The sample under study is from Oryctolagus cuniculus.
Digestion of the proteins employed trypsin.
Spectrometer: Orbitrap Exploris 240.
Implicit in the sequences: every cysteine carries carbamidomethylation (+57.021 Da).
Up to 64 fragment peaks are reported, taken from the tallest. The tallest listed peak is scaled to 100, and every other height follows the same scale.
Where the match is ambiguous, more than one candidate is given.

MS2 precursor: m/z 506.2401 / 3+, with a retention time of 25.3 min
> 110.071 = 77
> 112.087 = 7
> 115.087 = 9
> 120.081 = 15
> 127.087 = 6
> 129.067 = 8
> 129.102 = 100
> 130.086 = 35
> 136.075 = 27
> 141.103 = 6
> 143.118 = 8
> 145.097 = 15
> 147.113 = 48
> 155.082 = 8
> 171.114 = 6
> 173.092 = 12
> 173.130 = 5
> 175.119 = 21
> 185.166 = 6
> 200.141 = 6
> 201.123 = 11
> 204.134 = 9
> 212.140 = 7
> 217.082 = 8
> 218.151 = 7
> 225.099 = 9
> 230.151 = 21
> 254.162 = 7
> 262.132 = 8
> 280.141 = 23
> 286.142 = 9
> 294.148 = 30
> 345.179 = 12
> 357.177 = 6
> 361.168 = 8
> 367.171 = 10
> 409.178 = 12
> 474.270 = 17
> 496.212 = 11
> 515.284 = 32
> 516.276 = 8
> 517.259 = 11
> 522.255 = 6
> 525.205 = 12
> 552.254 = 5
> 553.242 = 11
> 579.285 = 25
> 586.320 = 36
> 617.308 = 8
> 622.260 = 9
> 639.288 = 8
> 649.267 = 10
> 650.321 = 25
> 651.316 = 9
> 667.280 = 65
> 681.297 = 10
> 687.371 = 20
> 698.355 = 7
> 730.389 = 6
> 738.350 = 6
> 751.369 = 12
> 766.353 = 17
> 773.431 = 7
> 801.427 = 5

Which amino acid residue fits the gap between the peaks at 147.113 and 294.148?
The residue mass of methionine (M) with oxidation is 147.035, which matches the gap of 147.035.

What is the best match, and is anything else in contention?
AAHSEGNVTAGLDM[Oxidation]K [high, 99%]

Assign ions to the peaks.
  129.102 y1-H2O
  110.071 Imm-H
  667.280 b7
  147.113 y1
  586.320 y6-CH4SO
  130.086 y1-NH3
  515.284 y5-CH4SO
  294.148 y2
  650.321 y6
  579.285 y5
  280.141 b3
  230.151 y2-CH4SO
  687.371 y7-CH4SO
  766.353 b8
  145.097 int. TA-CO
  409.178 y3
  751.369 y7
  345.179 y3-CH4SO
  173.092 int. TA
  553.242 b6
  496.212 b5
  201.123 int. VT
  367.171 b4
  649.267 b7-H2O
  286.142 int. GLD
  225.099 int. HS
  115.087 a2
  217.082 int. SE
  129.067 int. AG
  262.132 b3-H2O
  639.288 a7
  155.082 int. TA-H2O
  143.118 int. GL-CO
  357.177 int. AGLD
  738.350 a8
  171.114 int. GL
  522.255 y4
  173.130 int. VT-CO

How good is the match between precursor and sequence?
Calculated m/z: 506.2402; error: -0.2 ppm.

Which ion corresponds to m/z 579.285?
Ion y5 is the peak at m/z 579.285: the last 5 residues (GLDMK), charge 1+.

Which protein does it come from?
T-complex protein 1 subunit beta (CCT2, A0A5F9DM38), residues 508 to 522.

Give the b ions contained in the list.
b3, b4, b5, b6, b7 and b8.